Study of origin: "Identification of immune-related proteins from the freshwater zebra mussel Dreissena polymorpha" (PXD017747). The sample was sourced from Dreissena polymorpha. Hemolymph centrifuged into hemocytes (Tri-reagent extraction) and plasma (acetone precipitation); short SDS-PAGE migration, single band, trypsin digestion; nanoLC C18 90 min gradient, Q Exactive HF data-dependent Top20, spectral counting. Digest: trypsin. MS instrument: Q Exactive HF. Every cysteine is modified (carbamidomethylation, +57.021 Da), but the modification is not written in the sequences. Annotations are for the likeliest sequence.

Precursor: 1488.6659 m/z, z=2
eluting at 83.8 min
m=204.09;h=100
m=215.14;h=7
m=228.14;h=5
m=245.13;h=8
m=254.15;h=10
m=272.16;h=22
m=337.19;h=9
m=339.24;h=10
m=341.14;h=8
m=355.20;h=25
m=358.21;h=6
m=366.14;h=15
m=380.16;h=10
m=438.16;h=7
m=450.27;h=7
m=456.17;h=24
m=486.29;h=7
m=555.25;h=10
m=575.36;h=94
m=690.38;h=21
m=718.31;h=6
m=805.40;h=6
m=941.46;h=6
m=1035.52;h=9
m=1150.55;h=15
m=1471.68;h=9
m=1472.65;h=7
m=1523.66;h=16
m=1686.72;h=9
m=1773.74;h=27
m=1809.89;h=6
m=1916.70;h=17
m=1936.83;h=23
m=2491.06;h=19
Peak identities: y5 575.36; y6 690.38; y7 805.40; y9 1035.52; y10 1150.55; y13 1523.66; y14 1686.72; y15 1773.74; y16 1936.83; y22 2491.06; b3 272.16; b5 486.29; b10 941.46; b3-H2O 254.15; int(TI) 215.14; int(PF) 245.13; int(PFL) 358.21; int(PDGAD) 456.17
Putative peptide: LGTITPDGADVYSYEEDDMVDDPFLAK (probable)
PTMs: none
Theoretical neutral mass: 2975.3270 Da
Mass error: -3.3 ppm
Explained intensity: 57%
Backbone bonds with an ion: 12 of 26
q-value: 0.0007
Protein's organism: Dreissena polymorpha
Neutral mass: 2975.317 Da